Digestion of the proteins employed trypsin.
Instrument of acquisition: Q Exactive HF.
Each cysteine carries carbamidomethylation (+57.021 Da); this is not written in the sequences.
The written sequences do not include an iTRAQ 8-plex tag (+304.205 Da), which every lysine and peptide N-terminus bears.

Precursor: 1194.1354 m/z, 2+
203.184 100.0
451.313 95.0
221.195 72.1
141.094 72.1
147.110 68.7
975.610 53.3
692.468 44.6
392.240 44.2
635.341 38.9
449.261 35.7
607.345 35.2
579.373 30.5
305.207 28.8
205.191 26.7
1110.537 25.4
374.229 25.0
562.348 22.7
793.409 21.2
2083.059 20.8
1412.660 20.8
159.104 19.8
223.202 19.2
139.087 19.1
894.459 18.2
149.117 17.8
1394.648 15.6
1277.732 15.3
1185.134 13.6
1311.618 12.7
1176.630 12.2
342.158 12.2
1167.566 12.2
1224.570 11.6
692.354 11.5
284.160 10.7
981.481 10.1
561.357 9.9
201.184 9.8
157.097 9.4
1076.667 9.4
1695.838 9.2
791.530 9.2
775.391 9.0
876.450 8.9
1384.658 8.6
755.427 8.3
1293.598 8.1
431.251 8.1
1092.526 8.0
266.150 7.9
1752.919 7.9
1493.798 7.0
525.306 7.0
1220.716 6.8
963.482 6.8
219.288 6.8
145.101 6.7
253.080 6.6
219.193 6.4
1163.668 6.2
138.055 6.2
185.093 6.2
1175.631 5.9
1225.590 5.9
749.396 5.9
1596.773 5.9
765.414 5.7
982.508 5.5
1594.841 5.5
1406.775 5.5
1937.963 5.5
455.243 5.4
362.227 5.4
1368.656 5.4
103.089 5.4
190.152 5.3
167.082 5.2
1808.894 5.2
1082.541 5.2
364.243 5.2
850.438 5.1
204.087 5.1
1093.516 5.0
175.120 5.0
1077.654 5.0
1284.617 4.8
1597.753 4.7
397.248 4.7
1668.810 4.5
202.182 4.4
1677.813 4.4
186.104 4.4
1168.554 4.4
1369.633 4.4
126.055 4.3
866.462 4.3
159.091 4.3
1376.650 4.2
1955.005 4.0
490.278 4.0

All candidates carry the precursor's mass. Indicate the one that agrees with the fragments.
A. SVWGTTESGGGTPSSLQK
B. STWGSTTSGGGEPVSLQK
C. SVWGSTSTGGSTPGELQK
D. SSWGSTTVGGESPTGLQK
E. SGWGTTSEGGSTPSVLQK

The answer is E. Per candidate, the matched b and y ions number 6 for A, 8 for B, 7 for C, 7 for D and 27 for E.

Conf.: 99%
Ion assignments: internal PS-CO 157.097, imm. W 159.091, internal PS-H2O 167.082, internal PS 185.093, internal PSV-H2O 266.150, internal PSV 284.160, a1 364.243, b1 392.240, b2-H2O 431.251, b2 449.261, y1 451.313, y2-NH3 562.348, y2 579.373, a3 607.345, b3 635.341, b4 692.354, y3 692.468, a5 765.414, b5-H2O 775.391, y4 791.530, b5 793.409, a6 866.462, b6-H2O 876.450, b6 894.459, b7-H2O 963.482, y6 975.610, b7 981.481, y7 1076.667, a8 1082.541, b8-H2O 1092.526, b8 1110.537, b9 1167.566, precursor-H2O²⁺ 1185.134, y9 1220.716, b10 1224.570, y10 1277.732, b11-H2O 1293.598, b11 1311.618, a12 1384.658, b12-H2O 1394.648, y11 1406.775, b12 1412.660, y12 1493.798, y13 1594.841, b14 1596.773, b15-H2O 1677.813, b15 1695.838, y15 1752.919, b16 1808.894